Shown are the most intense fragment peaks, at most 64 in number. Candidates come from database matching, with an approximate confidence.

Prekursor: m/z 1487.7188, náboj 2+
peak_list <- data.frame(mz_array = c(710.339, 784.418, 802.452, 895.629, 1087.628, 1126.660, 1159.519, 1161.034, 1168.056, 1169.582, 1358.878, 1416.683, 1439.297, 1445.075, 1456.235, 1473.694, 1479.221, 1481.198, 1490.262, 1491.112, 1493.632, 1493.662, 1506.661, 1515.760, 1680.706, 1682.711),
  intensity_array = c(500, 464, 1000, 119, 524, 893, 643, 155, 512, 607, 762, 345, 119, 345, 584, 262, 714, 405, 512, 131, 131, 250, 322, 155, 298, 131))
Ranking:
1. LLEGDGGPNTGGM[Oxidation]GAYC[Propionamide]PAPQVSNDLLLK: possible, 60%
Identified fragments: 802.452 = y_7, 1126.660 = y_10, 1506.661 = b_16, 1680.706 = b_17, 1479.221 = p-NH3 2+

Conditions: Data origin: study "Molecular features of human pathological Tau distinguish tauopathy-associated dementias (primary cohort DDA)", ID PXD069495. The biological material was derived from Homo sapiens. Recorded for this sample: material: cerebral cortex; clinical group: chronic traumatic encephalopathy; extract: sarkosyl-insoluble fraction. Protease: trypsin. Data were collected on timsTOF Pro.